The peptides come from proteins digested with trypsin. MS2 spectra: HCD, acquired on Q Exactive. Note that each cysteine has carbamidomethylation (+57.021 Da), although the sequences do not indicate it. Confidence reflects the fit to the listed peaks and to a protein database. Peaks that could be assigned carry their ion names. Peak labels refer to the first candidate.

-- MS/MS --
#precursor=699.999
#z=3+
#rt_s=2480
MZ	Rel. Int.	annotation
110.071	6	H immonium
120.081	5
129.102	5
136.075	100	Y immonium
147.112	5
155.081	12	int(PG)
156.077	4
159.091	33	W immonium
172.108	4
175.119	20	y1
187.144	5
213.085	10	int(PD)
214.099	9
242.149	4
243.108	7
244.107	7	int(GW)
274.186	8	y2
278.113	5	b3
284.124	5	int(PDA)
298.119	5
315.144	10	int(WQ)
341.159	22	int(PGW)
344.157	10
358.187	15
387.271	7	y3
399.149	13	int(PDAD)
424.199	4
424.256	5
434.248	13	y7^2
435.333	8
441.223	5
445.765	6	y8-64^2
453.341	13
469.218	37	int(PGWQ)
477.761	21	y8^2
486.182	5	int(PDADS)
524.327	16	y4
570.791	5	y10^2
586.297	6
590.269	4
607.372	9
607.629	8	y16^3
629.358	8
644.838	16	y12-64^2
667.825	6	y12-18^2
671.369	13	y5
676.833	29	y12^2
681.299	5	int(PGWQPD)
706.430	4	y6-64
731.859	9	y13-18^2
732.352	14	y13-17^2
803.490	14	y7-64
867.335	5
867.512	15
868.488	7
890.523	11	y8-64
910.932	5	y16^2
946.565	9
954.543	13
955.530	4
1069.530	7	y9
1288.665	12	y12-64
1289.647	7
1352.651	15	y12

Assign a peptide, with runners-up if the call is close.
GGYPGWQPDADSPVM(ox)HLVR
How sure: near certain, 99%